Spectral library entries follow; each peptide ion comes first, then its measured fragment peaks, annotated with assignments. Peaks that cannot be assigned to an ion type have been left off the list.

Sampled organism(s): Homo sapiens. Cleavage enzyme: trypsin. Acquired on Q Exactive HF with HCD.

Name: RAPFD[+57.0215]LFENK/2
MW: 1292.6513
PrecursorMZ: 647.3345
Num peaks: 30
120.081 85 imm(F)
129.103 95 y1-H2O
130.087 28 y1-NH3
141.102 8 int. AP-CO
147.114 52 y1
169.097 8 int. AP
200.151 7 a2
228.146 16 b2
244.132 34 y2-NH3
261.156 83 y2
277.120 13 int. FE
322.662 39 b5++
372.189 24 y3-H2O
379.205 11 b6++
390.201 19 y3
444.271 7 a4
472.267 32 b4
537.266 15 y4
638.824 25 precursor-NH3++
644.315 73 b5
729.404 59 a6
757.399 87 b6
876.473 49 a7
887.452 9 b7-NH3
904.469 70 b7
1005.513 67 a8
1016.483 10 b8-NH3
1033.510 100 b8
1119.558 15 y9-H2O
1147.555 32 b9
Confidence in the match: 0.90